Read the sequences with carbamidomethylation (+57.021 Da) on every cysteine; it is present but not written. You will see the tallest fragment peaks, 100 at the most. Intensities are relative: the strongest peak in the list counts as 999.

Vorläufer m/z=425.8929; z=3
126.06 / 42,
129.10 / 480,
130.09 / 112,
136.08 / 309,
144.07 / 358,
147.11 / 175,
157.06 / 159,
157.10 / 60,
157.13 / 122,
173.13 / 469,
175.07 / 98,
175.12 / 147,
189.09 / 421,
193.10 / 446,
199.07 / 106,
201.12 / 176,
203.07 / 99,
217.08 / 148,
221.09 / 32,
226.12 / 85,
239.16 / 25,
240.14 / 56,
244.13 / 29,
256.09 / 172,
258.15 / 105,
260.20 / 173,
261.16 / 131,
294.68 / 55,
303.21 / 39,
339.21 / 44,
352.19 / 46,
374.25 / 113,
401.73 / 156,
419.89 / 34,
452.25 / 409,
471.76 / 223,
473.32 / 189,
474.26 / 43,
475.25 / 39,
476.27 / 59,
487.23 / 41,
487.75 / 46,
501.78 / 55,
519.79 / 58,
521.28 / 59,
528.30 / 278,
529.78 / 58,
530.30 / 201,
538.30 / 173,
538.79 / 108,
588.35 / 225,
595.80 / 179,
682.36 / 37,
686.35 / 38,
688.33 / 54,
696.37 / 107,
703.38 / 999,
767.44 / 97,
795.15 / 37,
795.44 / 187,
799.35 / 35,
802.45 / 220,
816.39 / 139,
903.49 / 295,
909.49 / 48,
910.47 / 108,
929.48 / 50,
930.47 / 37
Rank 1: DTGVTVDDVAKR - 0.90
Formula: C52H90N16O21
Matched intensity: 53%
Bond coverage: 10 of 11
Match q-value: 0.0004
Residues the ladder does not order: D1-T2
Ions assigned:
175.12 y1
303.21 y2
374.25 y3
473.32 y4
588.35 y5
294.68 y5²⁺
703.38 y6
352.19 y6²⁺
802.45 y7
401.73 y7²⁺
903.49 y8
452.25 y8²⁺
501.78 y9²⁺
530.30 y10²⁺
217.08 b2
686.35 y6-NH3
199.07 b2-H2O
256.09 b3-H2O
189.09 a2
419.89 prec-H2O³⁺
129.10 internal-GV-CO
157.10 internal-GV
173.13 internal-VT-CO
201.12 internal-VT
240.14 internal-TGV-H2O
258.15 internal-TGV

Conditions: Enzymatic digestion was performed using trypsin. Data were collected with HCD fragmentation on Q Exactive.